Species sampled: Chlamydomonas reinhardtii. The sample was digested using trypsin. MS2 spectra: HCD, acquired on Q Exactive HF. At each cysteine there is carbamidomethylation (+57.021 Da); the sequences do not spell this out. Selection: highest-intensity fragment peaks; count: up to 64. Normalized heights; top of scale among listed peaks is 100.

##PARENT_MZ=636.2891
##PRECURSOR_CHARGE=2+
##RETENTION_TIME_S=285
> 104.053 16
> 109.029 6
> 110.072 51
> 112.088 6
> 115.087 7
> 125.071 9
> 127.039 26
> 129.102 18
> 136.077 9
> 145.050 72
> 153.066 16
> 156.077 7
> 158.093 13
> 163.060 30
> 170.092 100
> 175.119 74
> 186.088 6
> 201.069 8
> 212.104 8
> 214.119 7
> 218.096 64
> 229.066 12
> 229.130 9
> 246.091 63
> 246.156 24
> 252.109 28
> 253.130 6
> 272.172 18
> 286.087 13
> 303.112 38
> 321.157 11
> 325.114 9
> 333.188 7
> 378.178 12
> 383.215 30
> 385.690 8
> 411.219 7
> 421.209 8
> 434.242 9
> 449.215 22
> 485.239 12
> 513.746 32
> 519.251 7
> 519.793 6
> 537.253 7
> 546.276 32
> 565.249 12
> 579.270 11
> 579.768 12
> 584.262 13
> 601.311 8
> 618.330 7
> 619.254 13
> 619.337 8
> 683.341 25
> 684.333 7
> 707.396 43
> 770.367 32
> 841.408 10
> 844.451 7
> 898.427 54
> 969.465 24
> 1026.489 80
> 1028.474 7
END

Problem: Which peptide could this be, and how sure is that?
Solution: NMGAGASHYHAR (99%)

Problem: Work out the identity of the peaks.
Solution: 104.05 Imm-M, 110.07 Imm-H, 112.09 Imm-R-17, 136.08 Imm-Y, 158.09 y1-17, 175.12 y1, 186.09 int(GAG), 218.10 a2, 229.07 b2-17, 229.13 y2-17, 246.09 b2, 246.16 y2, 286.09 b3-17, 303.11 b3, 383.22 y3, 385.69 y6^2+, 421.21 y7^2+, 485.24 y9^2+, 513.75 y10^2+, 546.28 y4, 579.27 y11^2+, 579.77 y11^2+ isotope, 683.34 y5, 770.37 y6, 841.41 y7, 898.43 y8, 969.47 y9, 1026.49 y10

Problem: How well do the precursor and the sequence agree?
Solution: The theoretical value, m/z 636.2885, yields a relative error of +0.9 ppm.